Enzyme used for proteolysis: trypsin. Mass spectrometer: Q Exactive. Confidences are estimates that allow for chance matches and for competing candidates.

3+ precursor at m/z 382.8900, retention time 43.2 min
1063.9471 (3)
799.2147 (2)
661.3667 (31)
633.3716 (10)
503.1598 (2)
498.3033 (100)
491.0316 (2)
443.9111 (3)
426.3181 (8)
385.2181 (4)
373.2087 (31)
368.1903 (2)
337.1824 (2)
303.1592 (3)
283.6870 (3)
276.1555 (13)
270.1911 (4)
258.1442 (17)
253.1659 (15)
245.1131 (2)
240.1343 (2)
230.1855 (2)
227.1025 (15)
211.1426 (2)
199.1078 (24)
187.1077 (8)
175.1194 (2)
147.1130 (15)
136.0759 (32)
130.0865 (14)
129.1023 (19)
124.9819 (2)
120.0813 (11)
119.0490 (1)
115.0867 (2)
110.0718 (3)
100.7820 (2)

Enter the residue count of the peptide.
Residue count: 9.

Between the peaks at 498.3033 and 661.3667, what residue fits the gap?
Between the peaks lies a gap of 163.0634, matching tyrosine (Y), for which the residue mass is 163.0633.

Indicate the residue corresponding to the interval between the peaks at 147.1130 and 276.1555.
Peak-to-peak difference 129.0425; matches glutamate (E), residue mass 129.0426.

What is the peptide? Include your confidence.
IRLDYLPEK - very strong

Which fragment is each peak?
* 129.1023 = y1-H2O
* 130.0865 = y1-NH3
* 136.0759 = imm. Y
* 147.1130 = y1
* 187.1077 = y3++
* 199.1078 = internal PE-CO
* 211.1426 = internal LP
* 227.1025 = internal PE
* 253.1659 = b2-NH3
* 258.1442 = y2-H2O
* 270.1911 = b2
* 276.1555 = y2
* 373.2087 = y3
* 385.2181 = internal RLD
* 498.3033 = b4
* 633.3716 = a5
* 661.3667 = b5

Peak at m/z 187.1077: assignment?
The peak at m/z 187.1077 belongs to y3++, i.e. the last 3 residues (PEK), charge 2+.